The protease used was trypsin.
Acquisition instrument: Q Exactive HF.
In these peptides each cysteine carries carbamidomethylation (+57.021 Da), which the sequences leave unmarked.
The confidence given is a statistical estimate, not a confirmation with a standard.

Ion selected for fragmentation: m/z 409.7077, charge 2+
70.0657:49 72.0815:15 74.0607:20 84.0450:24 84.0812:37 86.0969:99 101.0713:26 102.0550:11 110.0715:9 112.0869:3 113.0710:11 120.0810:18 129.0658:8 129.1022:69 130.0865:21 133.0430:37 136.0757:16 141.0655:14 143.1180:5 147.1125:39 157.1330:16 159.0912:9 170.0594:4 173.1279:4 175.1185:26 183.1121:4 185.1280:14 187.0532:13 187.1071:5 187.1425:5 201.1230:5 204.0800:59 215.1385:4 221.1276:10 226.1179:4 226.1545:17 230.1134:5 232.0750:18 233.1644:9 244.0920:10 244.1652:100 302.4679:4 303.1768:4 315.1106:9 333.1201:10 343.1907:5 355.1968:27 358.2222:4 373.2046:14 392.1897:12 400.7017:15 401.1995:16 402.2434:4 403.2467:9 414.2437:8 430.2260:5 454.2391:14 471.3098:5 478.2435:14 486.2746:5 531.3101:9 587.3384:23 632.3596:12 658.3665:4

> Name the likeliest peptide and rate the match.
CATIEPK
Conf.: 99%

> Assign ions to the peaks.
immonium P: 70.07
immonium T: 74.06
immonium E-H2O: 84.05
immonium K-NH3: 84.08
immonium L/I: 86.10
immonium E: 102.06
y1-H2O: 129.10
y1-NH3: 130.09
a1: 133.04
y1: 147.11
internal-TI-CO: 187.14
a2: 204.08
internal-TI: 215.14
y2-H2O: 226.15
b2: 232.08
y2: 244.17
b3-H2O: 315.11
b3: 333.12
y3-H2O: 355.20
y3: 373.20
p-H2O^2: 400.70
p-NH3^2: 401.20
y5: 587.34
y6: 658.37

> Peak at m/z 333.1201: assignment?
m/z 333.1201, ion b3, the first 3 residues (CAT), charge 1+.

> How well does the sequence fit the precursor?
Expected m/z 409.7075; deviation +0.6 ppm.

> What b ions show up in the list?
b2 and b3.

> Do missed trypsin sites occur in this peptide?
No missed cleavages.